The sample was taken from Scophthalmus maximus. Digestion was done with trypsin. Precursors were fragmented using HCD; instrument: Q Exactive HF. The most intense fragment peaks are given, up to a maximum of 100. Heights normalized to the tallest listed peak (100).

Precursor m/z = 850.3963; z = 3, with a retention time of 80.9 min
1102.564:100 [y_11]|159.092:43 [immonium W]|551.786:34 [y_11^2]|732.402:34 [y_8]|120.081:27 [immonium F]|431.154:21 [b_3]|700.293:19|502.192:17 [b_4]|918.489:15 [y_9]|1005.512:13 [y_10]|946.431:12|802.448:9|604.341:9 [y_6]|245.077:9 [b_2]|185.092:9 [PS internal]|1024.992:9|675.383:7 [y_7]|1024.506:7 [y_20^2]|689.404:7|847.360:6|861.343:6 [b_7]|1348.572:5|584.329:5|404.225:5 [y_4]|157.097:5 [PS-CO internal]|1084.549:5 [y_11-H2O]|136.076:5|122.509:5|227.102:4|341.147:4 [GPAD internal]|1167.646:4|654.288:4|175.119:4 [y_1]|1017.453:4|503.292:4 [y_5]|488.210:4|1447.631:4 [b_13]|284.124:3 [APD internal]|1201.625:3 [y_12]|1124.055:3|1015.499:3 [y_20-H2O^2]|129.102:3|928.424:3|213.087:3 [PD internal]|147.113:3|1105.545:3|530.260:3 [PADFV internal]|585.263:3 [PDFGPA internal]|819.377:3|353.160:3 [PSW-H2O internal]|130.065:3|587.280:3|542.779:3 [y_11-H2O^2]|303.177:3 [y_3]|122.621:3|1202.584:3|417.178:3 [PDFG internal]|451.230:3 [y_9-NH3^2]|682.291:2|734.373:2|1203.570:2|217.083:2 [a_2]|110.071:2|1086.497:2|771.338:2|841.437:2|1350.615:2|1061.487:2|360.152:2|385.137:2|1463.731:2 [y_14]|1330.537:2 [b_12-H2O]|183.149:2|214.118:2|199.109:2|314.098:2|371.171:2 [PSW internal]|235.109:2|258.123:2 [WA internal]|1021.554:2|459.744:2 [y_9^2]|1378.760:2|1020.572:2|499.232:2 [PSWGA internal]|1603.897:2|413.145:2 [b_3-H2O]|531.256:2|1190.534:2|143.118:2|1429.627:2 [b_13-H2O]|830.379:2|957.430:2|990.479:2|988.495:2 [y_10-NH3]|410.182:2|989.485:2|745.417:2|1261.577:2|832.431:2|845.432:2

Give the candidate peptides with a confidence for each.
DEWAPDFGPADFVPSWGATVTGAR, probability 99%

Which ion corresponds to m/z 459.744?
At m/z 459.744 the ion is y_9^2, which denotes the last 9 residues (WGATVTGAR), charge 2+.

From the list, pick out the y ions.
y1, y3, y4, y5, y6, y7, y8, y9, y10, y11, y12, y14 and y20.

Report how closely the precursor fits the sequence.
The deviation from the calculated m/z of 850.3959 is +0.5 ppm.

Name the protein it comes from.
Formimidoyltransferase-cyclodeaminase (SMAX5B_002140, A0A2U9AUW6), residues 156 to 179 (not unique: other genes encoding it, 2).